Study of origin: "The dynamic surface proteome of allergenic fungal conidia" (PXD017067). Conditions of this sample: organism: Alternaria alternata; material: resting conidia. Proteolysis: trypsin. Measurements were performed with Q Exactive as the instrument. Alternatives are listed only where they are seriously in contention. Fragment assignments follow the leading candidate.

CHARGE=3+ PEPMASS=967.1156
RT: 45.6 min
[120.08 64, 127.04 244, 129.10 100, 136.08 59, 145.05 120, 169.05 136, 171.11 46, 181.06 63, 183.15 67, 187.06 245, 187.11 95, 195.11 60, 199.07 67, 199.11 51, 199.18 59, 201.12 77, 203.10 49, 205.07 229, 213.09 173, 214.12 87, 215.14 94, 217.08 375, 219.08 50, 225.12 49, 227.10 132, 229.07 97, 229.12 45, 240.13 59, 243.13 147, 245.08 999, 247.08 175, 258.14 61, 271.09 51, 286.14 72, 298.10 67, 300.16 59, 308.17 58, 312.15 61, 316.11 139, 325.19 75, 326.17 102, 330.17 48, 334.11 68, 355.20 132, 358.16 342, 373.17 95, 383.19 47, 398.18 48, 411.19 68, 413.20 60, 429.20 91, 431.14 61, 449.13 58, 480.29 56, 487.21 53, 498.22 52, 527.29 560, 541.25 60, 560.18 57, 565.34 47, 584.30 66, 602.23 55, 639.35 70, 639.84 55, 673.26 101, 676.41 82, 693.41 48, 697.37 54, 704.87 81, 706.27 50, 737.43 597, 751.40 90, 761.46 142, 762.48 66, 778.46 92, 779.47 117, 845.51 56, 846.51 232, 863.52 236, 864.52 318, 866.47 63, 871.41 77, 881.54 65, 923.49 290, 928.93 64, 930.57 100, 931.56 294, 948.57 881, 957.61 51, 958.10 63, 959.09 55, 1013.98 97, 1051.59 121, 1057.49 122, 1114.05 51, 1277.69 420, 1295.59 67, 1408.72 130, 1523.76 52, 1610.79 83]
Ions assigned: 203.10 (y(2)), 217.08 (a(2)), 240.13 (int. LSG-H2O), 245.08 (b(2)), 258.14 (int. LSG), 286.14 (int. GID), 298.10 (int. EDA-H2O), 300.16 (int. DAL), 316.11 (int. EDA), 330.17 (a(3)), 334.11 (int. DMS), 355.20 (int. PEK), 358.16 (b(3)), 373.17 (int. SGID), 429.20 (int. IEDA), 449.13 (int. DMSD), 487.21 (b(4)), 527.29 (y(5)), 602.23 (b(5)), 639.35 (y(12)(2+)), 673.26 (b(6)), 704.87 (y(13)(2+)), 737.43 (y(7)), 866.47 (y(8)), 871.41 (y(16)(2+)), 923.49 (y(9)), 928.93 (y(17)(2+)), 1013.98 (y(19)(2+)), 1051.59 (y(10)), 1057.49 (y(20)(2+)), 1114.05 (y(21)(2+)), 1277.69 (y(12)), 1408.72 (y(13)), 1523.76 (y(14)), 1610.79 (y(15))
Suggested sequence: DEIEDALSGIDMSDMPEKGEPIPARPS (prob. 99%)
Chemical formula: C121H195N31O47S2; Calculated monoisotopic mass: 2898.3263 Da; Error: -0.5 ppm; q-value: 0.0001; Observed mass: 2898.325 Da